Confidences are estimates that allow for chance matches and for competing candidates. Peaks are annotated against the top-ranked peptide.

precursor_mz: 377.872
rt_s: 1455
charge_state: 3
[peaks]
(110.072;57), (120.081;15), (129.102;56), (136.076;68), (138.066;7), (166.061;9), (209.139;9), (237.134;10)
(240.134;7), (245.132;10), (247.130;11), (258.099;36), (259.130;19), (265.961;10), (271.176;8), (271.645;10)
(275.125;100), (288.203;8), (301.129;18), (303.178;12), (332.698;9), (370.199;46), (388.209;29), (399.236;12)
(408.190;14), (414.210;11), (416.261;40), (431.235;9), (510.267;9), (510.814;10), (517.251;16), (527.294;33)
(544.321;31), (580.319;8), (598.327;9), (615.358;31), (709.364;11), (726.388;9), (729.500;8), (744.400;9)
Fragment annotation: 288.203 is y2+; 416.261 is y3+; 544.321 is y4+; 615.358 is y5+; 744.400 is y6+; 275.125 is b2+; 138.066 is b2++; 388.209 is b3+; 517.251 is b4+; 259.130 is b4++; 271.176 is y2-NH3+; 399.236 is y3-NH3+; 527.294 is y4-NH3+; 598.327 is y5-NH3+; 726.388 is y6-H2O+; 370.199 is b3-H2O+; 247.130 is a2+; 110.072 is imm H
Candidate peptides: {"HHIEAQQRL": "secure"}
Modifications: none
Molecular formula: C48H78N18O14
Theoretical neutral mass: 1130.5945 Da
Neutral mass: 1130.594 Da

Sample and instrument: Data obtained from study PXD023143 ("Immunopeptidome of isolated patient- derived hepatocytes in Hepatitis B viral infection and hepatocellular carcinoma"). The material is from Homo sapiens. Conditions of this sample: extract: HLA-I bound peptides (immunoprecipitation). These are peptides measured without any protease digest. Recorded with HCD fragmentation (instrument: Orbitrap Fusion Lumos).